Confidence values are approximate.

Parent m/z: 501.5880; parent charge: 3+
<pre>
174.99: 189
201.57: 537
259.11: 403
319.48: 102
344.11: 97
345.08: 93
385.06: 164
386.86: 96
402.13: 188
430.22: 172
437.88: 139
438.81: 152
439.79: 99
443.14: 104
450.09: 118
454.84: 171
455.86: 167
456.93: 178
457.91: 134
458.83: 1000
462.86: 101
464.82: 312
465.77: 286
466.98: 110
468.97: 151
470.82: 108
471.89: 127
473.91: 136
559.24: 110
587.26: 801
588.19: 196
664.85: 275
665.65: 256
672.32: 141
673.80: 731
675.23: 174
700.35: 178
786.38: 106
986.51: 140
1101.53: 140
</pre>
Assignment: [+229.1629]-NNEINGDDARR [high]
PTMs: a TMT 6/10/11-plex tag on the N-terminus
Elemental formula: C56[13C]4H100N21[15N]O23
Calculated mass: 1501.7436 Da
Share of listed intensity explained: 51%
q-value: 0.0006
Source protein: PSI-F (PCAL00307_LOCUS5645, A0A7S3ZQ66)
Location: 76-86
Organism: Pelagomonas calceolata
Precursor neutral mass: 1501.742 Da
Labelled peaks:
<pre>
174.99: 189 y(1)
201.57: 537 y(3)++
259.11: 403 y(4)++
319.48: 102 ?
344.11: 97 b(1)
345.08: 93 ?
385.06: 164 ?
386.86: 96 ?
402.13: 188 y(3) or y(7)++
430.22: 172 a(2)
437.88: 139 ?
438.81: 152 ?
439.79: 99 ?
443.14: 104 ?
450.09: 118 ?
454.84: 171 ?
455.86: 167 ?
456.93: 178 ?
457.91: 134 ?
458.83: 1000 y(8)++
462.86: 101 ?
464.82: 312 ?
465.77: 286 ?
466.98: 110 ?
468.97: 151 ?
470.82: 108 ?
471.89: 127 ?
473.91: 136 ?
559.24: 110 a(3)
587.26: 801 b(3)
588.19: 196 b(3) 13C
664.85: 275 b(10)++
665.65: 256 ?
672.32: 141 a(4) or y(6)-NH3
673.80: 731 ?
675.23: 174 ?
700.35: 178 b(4)
786.38: 106 ?
986.51: 140 b(7)
1101.53: 140 b(8)
</pre>

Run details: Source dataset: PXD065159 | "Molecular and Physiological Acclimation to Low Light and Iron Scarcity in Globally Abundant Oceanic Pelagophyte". Source organism: Pelagomonas calceolata. Experimental condition: strain: CCMP1756; material: cells; medium: Aquil synthetic seawater; mixed conditions: iron replete, deplete and resupply at high and low light, day and night, plus pooled reference; fraction: 4. Protein digestion was performed with trypsin. Acquisition: CID on LTQ Orbitrap Velos. Fragments were measured at unit resolution, so match them within 0.5 m/z.